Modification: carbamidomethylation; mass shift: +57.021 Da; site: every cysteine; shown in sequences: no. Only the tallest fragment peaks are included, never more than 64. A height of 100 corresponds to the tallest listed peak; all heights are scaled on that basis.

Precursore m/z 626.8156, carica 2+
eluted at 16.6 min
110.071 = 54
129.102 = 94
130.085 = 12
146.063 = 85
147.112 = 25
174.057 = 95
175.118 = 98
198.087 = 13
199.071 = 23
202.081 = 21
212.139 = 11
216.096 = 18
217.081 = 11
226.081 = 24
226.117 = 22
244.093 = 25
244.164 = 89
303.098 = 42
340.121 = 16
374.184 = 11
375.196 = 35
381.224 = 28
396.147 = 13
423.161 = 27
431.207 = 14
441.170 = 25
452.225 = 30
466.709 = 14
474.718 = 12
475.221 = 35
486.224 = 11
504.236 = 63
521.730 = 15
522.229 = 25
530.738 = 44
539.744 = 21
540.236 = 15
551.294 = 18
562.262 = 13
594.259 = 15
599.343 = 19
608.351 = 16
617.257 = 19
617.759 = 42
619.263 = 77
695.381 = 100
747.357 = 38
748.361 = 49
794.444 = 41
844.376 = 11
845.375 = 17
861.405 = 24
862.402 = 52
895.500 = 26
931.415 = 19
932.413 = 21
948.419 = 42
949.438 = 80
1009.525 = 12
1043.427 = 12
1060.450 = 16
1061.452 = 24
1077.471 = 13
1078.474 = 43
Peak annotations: 147.112 is y1 +K, 244.164 is y2 +P, 381.224 is y3 +H, 608.351 is y5 +NI, 695.381 is y6 +S, 794.444 is y7 +V, 895.500 is y8 +T, 1009.525 is y9 +N, 244.093 is b2 +EN, 129.102 is y1-H2O, 130.085 is y1-NH3, 226.081 is b2-H2O, 340.121 is b3-H2O, 441.170 is b4-H2O, 540.236 is b5-H2O, 216.096 is a2, 452.225 is int. SNIH, 110.071 is Imm-H
Proposed sequence: ENNTVSNIHPK, probability 99%
Modifications: none
Elemental formula: C52H85N17O19
Bonds covered: 8 of 10
Taxon: Homo sapiens
Order taken from the database: E1-N2, N7-I8

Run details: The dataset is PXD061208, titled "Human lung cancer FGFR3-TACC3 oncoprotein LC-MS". The sample was sourced from Homo sapiens. Recorded for this sample: strain: A549; material: cell lysate immunoprecipitate; extract: anti-FLAG immunoprecipitation. The peptides result from digestion with trypsin. Tandem mass spectra were obtained on Orbitrap Exploris 480 by means of HCD fragmentation.